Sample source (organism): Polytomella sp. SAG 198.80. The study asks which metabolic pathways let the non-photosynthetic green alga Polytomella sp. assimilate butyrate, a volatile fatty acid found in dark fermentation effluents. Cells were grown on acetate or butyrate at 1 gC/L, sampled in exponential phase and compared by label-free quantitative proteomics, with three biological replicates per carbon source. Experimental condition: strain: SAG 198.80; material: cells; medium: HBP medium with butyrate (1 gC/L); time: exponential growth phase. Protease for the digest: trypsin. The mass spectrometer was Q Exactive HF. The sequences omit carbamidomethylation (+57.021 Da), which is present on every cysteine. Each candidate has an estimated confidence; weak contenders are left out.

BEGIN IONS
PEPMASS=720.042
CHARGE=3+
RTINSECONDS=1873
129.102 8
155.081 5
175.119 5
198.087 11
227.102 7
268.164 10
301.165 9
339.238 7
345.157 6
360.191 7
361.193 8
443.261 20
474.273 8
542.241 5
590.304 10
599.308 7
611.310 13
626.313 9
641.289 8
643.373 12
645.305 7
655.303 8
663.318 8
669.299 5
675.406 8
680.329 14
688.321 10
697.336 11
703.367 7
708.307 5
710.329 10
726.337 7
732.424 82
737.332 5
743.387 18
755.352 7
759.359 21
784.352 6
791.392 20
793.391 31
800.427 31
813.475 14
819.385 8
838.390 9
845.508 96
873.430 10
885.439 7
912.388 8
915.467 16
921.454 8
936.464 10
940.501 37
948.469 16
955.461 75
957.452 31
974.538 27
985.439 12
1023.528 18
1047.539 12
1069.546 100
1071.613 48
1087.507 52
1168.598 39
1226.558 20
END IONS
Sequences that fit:
#1 GSALCALKGDNPELGTNSILK | fairly high
Modified residues: only the fixed ones
Calculated monoisotopic mass: 2157.1100 Da
Explained intensity: 43%
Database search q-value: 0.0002
Protein: Elongation factor Tu (PPAR00522_LOCUS2079, A0A7S0UPJ5)
Residues the ladder does not order: G1-L4, C5-L7, K8-N11, T16-K21
Matched peaks:
129.102: y(1)-H2O
198.087: b(3)-H2O
227.102: PE internal
345.157: ALC internal
542.241: b(6)-H2O
675.406: y(6)
732.424: y(7)
743.387: y(14)++
845.508: y(8)
915.467: y(17)++
955.461: b(10)-H2O
974.538: y(9)
1071.613: y(10)
1087.507: b(11)
1168.598: y(11)-NH3